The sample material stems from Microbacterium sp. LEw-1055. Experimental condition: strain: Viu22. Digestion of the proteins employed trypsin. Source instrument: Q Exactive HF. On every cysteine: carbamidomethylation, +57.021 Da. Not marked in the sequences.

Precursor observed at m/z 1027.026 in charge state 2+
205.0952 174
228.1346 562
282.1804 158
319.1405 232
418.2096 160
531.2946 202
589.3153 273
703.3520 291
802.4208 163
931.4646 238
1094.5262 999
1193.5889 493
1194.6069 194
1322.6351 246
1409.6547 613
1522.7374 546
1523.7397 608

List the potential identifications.
#1 LNFGVLSEVYEVNPVMSR [0.99]

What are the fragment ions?
y9 at 1094.53 | y12 at 1409.65 | y13 13C at 1523.74 | b2 at 228.13 | y13 at 1522.74 | y10 at 1193.59 | y6 at 703.35 | y5 at 589.32 | y11 at 1322.64 | y8 at 931.46 | int. NFG at 319.14 | b5 at 531.29 | int. FG at 205.10 | y7 at 802.42 | int. NFGV at 418.21

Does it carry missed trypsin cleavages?
Zero missed sites.

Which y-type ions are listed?
y5, y6, y7, y8, y9, y10, y11, y12 and y13.

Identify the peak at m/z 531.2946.
For m/z 531.2946, the assignment is b5: the first 5 residues (LNFGV), charge 1+.

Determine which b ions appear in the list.
b2 and b5.